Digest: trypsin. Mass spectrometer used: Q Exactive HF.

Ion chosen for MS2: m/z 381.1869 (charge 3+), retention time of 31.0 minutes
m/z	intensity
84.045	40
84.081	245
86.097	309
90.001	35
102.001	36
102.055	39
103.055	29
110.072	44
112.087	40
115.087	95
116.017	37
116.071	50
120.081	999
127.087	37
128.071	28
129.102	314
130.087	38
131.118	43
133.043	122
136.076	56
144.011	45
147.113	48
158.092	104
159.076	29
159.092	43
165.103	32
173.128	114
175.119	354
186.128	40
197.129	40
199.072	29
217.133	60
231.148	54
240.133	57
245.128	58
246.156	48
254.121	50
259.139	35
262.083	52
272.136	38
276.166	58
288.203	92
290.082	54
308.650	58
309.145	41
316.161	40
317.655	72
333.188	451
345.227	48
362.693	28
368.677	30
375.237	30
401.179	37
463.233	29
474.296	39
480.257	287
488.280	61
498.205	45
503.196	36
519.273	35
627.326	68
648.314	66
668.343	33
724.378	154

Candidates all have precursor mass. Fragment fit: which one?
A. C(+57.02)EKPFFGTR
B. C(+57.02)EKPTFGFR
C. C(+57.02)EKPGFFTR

A, peptide C(+57.02)EKPFFGTR. Matching the b and y ions to the spectrum gives 8 for A, 5 for B and 6 for C.

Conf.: 99%
Annotation:
| m/z | ion |
|---|---|
| 84.05 | imm(E-H2O) |
| 84.08 | imm(K-NH3) |
| 102.06 | imm(E) |
| 112.09 | imm(R-NH3) |
| 120.08 | imm(F) |
| 133.04 | a1+ |
| 158.09 | y1-NH3+ |
| 159.08 | int. GT |
| 175.12 | y1+ |
| 217.13 | int. PF-CO |
| 245.13 | int. PF |
| 259.14 | y2-NH3+ |
| 262.08 | a2+ |
| 276.17 | y2+ |
| 290.08 | b2+ |
| 316.16 | y3-NH3+ |
| 333.19 | y3+ |
| 362.69 | y6++ |
| 463.23 | y4-NH3+ |
| 480.26 | y4+ |
| 498.21 | b4-NH3+ |
| 627.33 | y5+ |
| 724.38 | y6+ |